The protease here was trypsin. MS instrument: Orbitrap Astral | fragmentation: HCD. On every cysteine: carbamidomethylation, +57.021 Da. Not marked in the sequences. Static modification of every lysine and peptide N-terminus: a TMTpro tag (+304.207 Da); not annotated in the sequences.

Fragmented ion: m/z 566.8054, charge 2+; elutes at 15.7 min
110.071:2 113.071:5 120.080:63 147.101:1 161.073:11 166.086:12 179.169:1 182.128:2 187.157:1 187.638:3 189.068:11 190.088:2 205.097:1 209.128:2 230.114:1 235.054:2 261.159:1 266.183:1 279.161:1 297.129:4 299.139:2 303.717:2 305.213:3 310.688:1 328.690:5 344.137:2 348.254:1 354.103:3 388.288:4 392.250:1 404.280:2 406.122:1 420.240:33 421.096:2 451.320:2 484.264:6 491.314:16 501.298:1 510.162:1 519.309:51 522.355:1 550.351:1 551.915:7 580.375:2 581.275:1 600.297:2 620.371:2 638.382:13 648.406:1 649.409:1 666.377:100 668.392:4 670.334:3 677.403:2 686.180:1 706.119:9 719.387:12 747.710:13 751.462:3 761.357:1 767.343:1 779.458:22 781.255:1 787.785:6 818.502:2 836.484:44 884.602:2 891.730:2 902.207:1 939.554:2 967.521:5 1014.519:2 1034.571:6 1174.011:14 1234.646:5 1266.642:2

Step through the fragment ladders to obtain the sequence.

Given a precursor m/z of 566.8054 and a charge of 2+, the neutral mass equals 1131.596 Da.

b series | from N-terminus | start H+ (1.007):
b1 420.240: +419.233 = D with the terminal +304.21
b2 519.309: +99.069 = V
b3 666.377: +147.068 = F
b4 779.458: +113.081 = L/I
b5 836.484: +57.026 = G
b6 967.521: +131.037 = M
Step from the final b ion to the whole peptide (MH+ - H2O): 147.07 = F

The match is DVFLGMF (calculated mass 1131.596 Da). The ladders do not distinguish L from I.

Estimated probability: 0.98
Peak assignments:
166.086  y1
297.129  y2
420.240  b1
519.309  b2
666.377  b3
779.458  b4
836.484  b5
967.521  b6
501.298  b2-H2O
392.250  a1
491.314  a2
638.382  a3
751.462  a4
161.073  internal-GM-CO
189.068  internal-GM
261.159  internal-FL
120.080  Imm-F
305.213  whole tag